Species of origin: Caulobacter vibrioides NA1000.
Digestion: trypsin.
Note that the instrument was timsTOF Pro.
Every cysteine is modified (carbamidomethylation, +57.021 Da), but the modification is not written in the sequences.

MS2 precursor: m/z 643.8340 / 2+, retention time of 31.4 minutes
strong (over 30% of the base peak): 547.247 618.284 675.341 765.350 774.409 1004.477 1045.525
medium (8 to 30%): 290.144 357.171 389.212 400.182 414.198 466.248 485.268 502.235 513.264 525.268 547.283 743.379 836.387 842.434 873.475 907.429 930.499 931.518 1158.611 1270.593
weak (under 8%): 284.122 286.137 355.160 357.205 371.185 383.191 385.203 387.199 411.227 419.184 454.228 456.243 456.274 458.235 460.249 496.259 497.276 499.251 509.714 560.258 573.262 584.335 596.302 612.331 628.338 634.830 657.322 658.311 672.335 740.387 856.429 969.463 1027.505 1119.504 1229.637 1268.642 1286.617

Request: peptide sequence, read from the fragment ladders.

Converting the precursor at m/z 643.8340 (2+) to neutral mass gives 1285.653 Da.

y series, read from the C-terminus, starting from water plus a proton (19.018):
y2 290.144: +271.126 = tentatively D + R, order unknown
y3 389.212: +99.068 = V
y4 460.249: +71.037 = A
y5 547.283: +87.034 = S
y6 675.341: +128.058 = Q
y7 774.409: +99.068 = V
y8 873.475: +99.066 = V
y9 930.499: +57.024 = G
y10 1045.525: +115.026 = D
y11 1158.611: +113.086 = L/I
y12 1229.637: +71.026 = A
What is left from the last y ion to MH+: 57.02 = G

b ladder as read from the N-terminus, with a proton (1.007) as the base:
b(n) 357.171: +356.164 = a gap (residues unknown)
b(n) 414.198: +57.027 = G
b(n) 513.264: +99.066 = V
b(n) 612.331: +99.067 = V
b(n) 740.387: +128.056 = Q

What the steps support is GALDGVVQSAV{271.126}; they leave the rest open. Any L could be I.

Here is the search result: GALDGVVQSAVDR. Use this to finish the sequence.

The gap of 271.126 is DR, calculated 271.128.
The peptide's calculated mass is 1285.663 Da.

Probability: 0.99
Matched peaks: 290.144: y2, 389.212: y3, 460.249: y4, 547.283: y5, 675.341: y6, 774.409: y7, 873.475: y8, 930.499: y9, 1045.525: y10, 1158.611: y11, 1229.637: y12, 357.171: b4, 414.198: b5, 513.264: b6, 612.331: b7, 740.387: b8, 657.322: y6-H2O, 658.311: y6-NH3, 1027.505: y10-H2O, 485.268: a6, 584.335: a7, 634.830: precursor-H2O 2+, 286.137: LDG internal, 385.203: LDGV internal